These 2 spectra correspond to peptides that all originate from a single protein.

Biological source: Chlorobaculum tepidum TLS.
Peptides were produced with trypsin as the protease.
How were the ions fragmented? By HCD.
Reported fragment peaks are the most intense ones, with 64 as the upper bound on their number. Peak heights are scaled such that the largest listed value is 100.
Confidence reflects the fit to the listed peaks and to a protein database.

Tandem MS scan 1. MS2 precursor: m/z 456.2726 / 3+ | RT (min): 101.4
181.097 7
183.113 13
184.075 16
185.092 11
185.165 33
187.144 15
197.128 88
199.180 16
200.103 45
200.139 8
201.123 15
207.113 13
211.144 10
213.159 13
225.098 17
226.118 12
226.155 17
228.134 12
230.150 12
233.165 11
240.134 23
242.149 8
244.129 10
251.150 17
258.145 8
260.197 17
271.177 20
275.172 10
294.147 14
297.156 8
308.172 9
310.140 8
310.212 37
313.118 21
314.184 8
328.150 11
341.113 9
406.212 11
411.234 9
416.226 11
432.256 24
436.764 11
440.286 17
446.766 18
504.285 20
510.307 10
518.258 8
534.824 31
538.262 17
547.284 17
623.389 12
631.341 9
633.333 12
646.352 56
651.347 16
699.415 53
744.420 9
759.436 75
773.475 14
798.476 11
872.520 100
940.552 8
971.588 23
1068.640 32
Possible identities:
1) AGAVPVLIVDREK (very strong, 99%)
Peaks accounted for: 200.103 b3 | 228.134 internal-GAV | 258.145 y2-H2O | 310.212 internal-PVL | 432.256 y3 | 436.764 y7++ | 534.824 y9++ | 547.284 y4 | 646.352 y5 | 759.436 y6 | 872.520 y7 | 971.588 y8 | 1068.640 y9

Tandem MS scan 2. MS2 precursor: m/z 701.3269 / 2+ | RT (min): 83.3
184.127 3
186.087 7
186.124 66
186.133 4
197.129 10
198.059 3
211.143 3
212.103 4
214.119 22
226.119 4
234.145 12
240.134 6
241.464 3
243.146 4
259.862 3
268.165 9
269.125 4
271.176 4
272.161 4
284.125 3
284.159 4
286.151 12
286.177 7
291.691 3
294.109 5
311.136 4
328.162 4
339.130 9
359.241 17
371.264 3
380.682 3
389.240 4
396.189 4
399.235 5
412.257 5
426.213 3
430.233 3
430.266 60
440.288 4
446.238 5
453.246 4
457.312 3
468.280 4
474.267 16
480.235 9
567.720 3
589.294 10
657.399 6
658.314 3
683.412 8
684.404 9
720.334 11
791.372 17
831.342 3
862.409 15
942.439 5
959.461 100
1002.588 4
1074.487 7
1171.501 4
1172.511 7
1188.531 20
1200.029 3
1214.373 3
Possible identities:
1) NVNDPAAMDDALR (very strong, 99%)
Peaks accounted for: 186.124 a2 | 214.119 b2 | 240.134 internal-PAA | 271.176 y2-NH3 | 284.125 internal-DPA | 311.136 b3-NH3 | 328.162 b3 | 359.241 y3 | 396.189 y7++ | 474.267 y4 | 480.235 y9++ | 589.294 y5 | 720.334 y6 | 791.372 y7 | 862.409 y8 | 942.439 y9-NH3 | 959.461 y9 | 1074.487 y10 | 1171.501 y11-NH3 | 1188.531 y11

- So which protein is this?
  Probable molybdenum cofactor guanylyltransferase (mobBA, Q8KCT0).

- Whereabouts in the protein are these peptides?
  AGAVPVLIVDREK (67-79), NVNDPAAMDDALR (354-366).

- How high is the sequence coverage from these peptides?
  Residue count: 26 covered of 373 total (7%).